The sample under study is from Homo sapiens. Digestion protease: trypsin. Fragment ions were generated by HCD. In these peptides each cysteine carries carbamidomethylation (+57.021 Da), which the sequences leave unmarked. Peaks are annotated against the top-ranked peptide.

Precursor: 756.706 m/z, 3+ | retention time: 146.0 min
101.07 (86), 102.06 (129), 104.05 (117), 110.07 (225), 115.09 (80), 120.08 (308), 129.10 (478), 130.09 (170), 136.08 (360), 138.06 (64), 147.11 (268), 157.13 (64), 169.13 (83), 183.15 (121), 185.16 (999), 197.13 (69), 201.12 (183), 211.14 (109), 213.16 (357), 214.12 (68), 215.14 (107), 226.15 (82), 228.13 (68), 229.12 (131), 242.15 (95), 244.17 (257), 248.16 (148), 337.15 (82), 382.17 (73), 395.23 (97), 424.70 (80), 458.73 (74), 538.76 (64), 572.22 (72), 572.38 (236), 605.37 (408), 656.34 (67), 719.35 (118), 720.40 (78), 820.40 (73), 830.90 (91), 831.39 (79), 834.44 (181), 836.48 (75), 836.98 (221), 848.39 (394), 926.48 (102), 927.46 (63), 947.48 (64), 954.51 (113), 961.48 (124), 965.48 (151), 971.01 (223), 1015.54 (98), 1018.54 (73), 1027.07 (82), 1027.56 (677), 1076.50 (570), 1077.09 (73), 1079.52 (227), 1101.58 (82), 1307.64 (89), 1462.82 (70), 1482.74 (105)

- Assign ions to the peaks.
  147.11: y1, 248.16: y2, 395.23: y3, 605.37: y5, 720.40: y6, 834.44: y7, 965.48: y8, 1079.52: y9, 1307.64: y11, 719.35: b6, 848.39: b7, 424.70: b7²⁺, 961.48: b8, 1076.50: b9, 538.76: b9²⁺, 129.10: y1-H2O, 130.09: y1-NH3, 102.06: imm(E), 104.05: imm(M), 120.08: imm(F), 136.08: imm(Y)

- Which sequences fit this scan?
  GYRDINEIDINMNDPLFTK
Probability correct: 0.99

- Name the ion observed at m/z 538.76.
  The ion b9²⁺ gives the peak at m/z 538.76; it corresponds to the first 9 residues (GYRDINEID), charge 2+.

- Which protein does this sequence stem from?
  Neuroendocrine convertase 2 (PCSK2, P16519), residues 110 to 128.

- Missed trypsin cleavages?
  1: after R3.

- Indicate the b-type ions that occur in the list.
  b6, b7, b8 and b9.